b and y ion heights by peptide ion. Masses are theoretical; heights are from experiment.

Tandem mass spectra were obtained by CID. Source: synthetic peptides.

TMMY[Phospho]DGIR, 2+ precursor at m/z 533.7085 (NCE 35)
834.322 : 100 "y6"
703.281 : 23 "y5"
233.095 : 20 "b2"
417.664 : 20 "y6++"
483.185 : 9 "y7++"
460.251 : 6 "y4"
779.214 : 6 "b6"
607.166 : 5 "b4"
288.203 : 4 "y2"
345.224 : 4 "y3"
892.298 : 4 "b7"
364.136 : 2 "b3"
722.193 : 2 "b5"
175.119 : 1 "y1"

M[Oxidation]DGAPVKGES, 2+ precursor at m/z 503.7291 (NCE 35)
616.330 : 100 "y6"
451.208 : 51 "b9++"
391.128 : 48 "b4"
420.209 : 17 "y4"
744.389 : 17 "y8"
320.091 : 15 "b3"
263.070 : 12 "b2"
687.367 : 7 "y7"
901.408 : 7 "b9"
488.181 : 5 "b5"
587.249 : 5 "b6"
715.344 : 4 "b7"
292.114 : 2 "y3"
308.669 : 2 "y6++"
386.687 : 2 "b8++"
430.211 : 2 "y9++"
519.277 : 2 "y5"
772.366 : 2 "b8"
859.416 : 2 "y9"
372.698 : 1 "y8++"

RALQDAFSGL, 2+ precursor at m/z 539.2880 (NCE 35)
802.421 : 100 "b7"
889.453 : 61 "b8"
276.155 : 52 "y3"
473.741 : 46 "b9++"
655.352 : 40 "b6"
423.224 : 29 "y4"
946.474 : 29 "b9"
189.123 : 24 "y2"
445.230 : 22 "b8++"
469.288 : 18 "b4"
401.714 : 13 "b7++"
609.288 : 13 "y6"
584.315 : 9 "b5"
494.261 : 8 "y5"
341.230 : 4 "b3"
737.346 : 4 "y7"
228.146 : 2 "b2"
850.430 : 2 "y8"